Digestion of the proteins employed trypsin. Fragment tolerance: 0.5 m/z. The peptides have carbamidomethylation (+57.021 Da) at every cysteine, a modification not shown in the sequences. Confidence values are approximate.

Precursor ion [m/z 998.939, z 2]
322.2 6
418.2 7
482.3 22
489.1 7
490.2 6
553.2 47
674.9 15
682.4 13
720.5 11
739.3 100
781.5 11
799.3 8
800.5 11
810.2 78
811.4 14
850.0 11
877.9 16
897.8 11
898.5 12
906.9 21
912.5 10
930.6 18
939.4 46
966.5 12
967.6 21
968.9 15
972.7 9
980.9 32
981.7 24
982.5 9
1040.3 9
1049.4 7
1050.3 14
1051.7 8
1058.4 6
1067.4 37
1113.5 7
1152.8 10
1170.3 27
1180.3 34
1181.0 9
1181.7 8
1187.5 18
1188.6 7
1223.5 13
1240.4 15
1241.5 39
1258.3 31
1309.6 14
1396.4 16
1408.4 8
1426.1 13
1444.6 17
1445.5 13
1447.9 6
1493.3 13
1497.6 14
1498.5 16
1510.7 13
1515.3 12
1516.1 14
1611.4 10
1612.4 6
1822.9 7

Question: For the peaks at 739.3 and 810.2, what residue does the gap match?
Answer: Observed 70.9, residue mass 71.0, matched to alanine (A).

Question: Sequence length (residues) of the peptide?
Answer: Peptide length = 18 residues.

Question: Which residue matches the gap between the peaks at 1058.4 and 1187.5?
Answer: For a gap of 129.1, the match is glutamate (E), with residue mass 129.0.

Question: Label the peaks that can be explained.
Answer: 322.2 (y2); 482.3 (y3); 553.2 (y4); 682.4 (y5); 739.3 (y6); 799.3 (b8-H2O); 800.5 (b8-NH3); 810.2 (y7); 811.4 (y7 M+1); 850.0 (y15^2+); 897.8 (y16-H2O^2+); 906.9 (y16^2+); 912.5 (b9-H2O); 930.6 (b9); 939.4 (y8); 1049.4 (y9-H2O); 1050.3 (y9-NH3); 1058.4 (b10); 1067.4 (y9); 1180.3 (y10); 1187.5 (b11); 1188.6 (b11 M+1); 1241.5 (b12-NH3); 1258.3 (b12); 1309.6 (y11); 1396.4 (y12); 1444.6 (b14); 1445.5 (b14 M+1); 1497.6 (b15-H2O); 1498.5 (b15-NH3); 1510.7 (y13); 1611.4 (y14); 1612.4 (y14 M+1); 1822.9 (b17)

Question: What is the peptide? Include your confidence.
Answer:
  ALNSTNSELQEAGEACM[+15.9949]R: very strong

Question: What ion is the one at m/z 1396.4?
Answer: At m/z 1396.4: y12, corresponding to the last 12 residues (SELQEAGEACMR), charge 1+.

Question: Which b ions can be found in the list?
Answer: b9, b10, b11, b12, b14 and b17.

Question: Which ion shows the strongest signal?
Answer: The ion y6 gives the peak at m/z 739.3; it corresponds to the last 6 residues (GEACMR), charge 1+.

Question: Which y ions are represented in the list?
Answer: y2, y3, y4, y5, y6, y7, y8, y9, y10, y11, y12, y13, y14, y15 and y16.